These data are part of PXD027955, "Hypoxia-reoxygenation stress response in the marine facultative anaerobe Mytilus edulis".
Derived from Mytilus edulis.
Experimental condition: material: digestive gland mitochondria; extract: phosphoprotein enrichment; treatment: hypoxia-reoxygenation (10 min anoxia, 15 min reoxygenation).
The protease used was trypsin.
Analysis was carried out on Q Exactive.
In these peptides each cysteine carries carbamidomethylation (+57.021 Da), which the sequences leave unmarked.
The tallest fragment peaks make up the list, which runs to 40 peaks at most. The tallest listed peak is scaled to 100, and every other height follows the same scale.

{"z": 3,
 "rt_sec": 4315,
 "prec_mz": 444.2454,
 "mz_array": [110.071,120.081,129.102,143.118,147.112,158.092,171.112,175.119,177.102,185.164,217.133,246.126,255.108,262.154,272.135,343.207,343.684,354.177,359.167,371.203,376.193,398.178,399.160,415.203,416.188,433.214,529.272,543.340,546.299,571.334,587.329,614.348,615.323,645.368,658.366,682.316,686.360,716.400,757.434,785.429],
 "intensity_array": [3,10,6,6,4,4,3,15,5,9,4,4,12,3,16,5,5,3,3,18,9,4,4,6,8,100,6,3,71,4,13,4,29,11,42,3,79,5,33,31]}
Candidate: DRVPFAVIGSNR
Confidence: very high
Modifications: none; Molecular formula: C58H95N19O17; Calculated mass: 1329.7153 Da; Error: -0.7 ppm; Explained intensity: 91%; Bonds covered: 8 of 11; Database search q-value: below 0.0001; Protein: SEPT7 (MEDL_45425, A0A8S3TVI5); Taxon: Mytilus edulis; Residues whose order the peaks leave open: D1-R2, P4-F5, S10-N11
Fragment assignments: Imm-F 120.081, AV-CO internal 143.118, y1-NH3 158.092, AV internal 171.112, y1 175.119, b3-H2O(2+) 177.102, b2-NH3 255.108, b2 272.135, a3 343.207, b6(2+) 343.684, b3-NH3 354.177, y3-NH3 359.167, b3 371.203, y3 376.193, y4-H2O 415.203, y4-NH3 416.188, y4 433.214, y5-NH3 529.272, y5 546.299, a5 587.329, b5 615.323, y6 645.368, a6 658.366, b6 686.360, y7 716.400, a7 757.434, b7 785.429